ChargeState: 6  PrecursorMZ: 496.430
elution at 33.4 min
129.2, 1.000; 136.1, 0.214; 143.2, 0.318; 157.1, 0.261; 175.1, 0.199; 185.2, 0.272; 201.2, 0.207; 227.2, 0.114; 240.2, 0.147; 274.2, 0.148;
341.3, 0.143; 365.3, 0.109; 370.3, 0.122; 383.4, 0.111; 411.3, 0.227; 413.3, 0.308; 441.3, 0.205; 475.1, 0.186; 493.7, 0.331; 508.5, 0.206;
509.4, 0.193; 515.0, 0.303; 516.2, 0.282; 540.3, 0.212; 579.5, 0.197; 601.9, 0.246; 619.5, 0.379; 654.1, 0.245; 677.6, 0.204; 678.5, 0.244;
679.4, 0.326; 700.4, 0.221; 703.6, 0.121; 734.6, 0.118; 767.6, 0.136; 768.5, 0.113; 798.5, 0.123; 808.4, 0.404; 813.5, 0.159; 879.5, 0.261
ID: ERELTALKGALKEEVASHDQEVEHVR, probability 99%
Molecular formula: C126H209N39O44
Calculated mass: 2972.5316 Da
Intensity explained: 26%
Bond coverage: 8 of 25
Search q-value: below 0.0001
Organism: Mus musculus
Measured neutral mass: 2972.536 Da
Explained peaks:
175.1  y1
274.2  y2
411.3  y3
540.3  y4
703.6  y12++
678.5  y18+++
700.4  b6
813.5  b7
157.1  y1-H2O
879.5  y7-NH3
493.7  prec-H2O^6

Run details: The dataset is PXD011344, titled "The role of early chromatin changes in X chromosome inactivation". The sample under study is from Mus musculus. The study examines the order of chromatin and transcription changes during X chromosome loss of activity, induced by doxycycline-driven Xist expression in female mouse embryonic stem cells. To find HDAC3 interaction partners, anti-FLAG immunoprecipitations from endogenously 3xFLAG-tagged HDAC3 cells were compared with untagged parental cells by label-free mass spectrometry, in five replicates each. Conditions of this sample: strain: TX1072 female embryonic stem cell line or derived clone; material: embryonic stem cell nuclear extract; extract: anti-FLAG immunoprecipitation, on-bead digest. Peptides were generated by digestion with trypsin. Fragmentation by HCD; spectra measured on Orbitrap Fusion. Fragments were measured at unit resolution, so match them within 0.5 m/z.